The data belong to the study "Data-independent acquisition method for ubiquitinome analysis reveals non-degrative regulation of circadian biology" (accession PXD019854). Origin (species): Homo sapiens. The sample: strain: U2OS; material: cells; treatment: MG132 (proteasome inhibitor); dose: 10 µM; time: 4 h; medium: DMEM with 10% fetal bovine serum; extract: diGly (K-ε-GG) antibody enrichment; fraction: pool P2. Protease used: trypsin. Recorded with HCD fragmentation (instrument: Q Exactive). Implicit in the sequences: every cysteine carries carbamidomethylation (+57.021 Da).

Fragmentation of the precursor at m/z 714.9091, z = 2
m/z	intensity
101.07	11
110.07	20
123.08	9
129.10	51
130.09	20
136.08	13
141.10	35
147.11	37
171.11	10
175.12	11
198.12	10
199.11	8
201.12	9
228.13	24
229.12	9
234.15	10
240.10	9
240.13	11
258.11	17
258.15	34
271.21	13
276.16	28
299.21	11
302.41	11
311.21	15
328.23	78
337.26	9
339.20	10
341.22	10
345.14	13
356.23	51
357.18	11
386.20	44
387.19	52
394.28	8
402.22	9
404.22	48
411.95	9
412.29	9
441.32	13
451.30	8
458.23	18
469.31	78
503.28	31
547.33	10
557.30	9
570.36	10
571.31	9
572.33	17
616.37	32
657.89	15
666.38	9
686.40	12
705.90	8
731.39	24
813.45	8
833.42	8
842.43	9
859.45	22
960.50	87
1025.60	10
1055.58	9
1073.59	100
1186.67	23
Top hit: K(+114.04)LLTQDLVQEK
Confidence in the match: 0.50
Other possibilities: K(+114.04)LITQDLVQEK 0.50
The sequence fits with Ile and with Leu.
Assigned peaks, assuming the first: 1073.59 y9, 960.50 y8, 469.31 b3, 328.23 a2, 387.19 y3-NH3, 356.23 b2, 129.10 y1-H2O, 404.22 y3, 386.20 y3-H2O, 147.11 y1, 258.15 y2-H2O, 616.37 y5, 503.28 y4, 276.16 y2, 228.13 int. VQ, 731.39 y6, 1186.67 y10, 859.45 y7, 130.09 y1-NH3, 458.23 int. LTQD, 258.11 int. QE, 441.32 a3, 345.14 int. TQD, 101.07 imm Q, 357.18 int. QDL, 339.20 b2-NH3, 570.36 b4, 1025.60 b8, 341.22 int. LVQ, 201.12 int. DL-CO, 1055.58 y9-H2O, 240.10 int. QE-H2O, 842.43 y7-NH3, 229.12 int. DL, 813.45 b6, 451.30 b3-H2O, 705.90 prec-H2O^2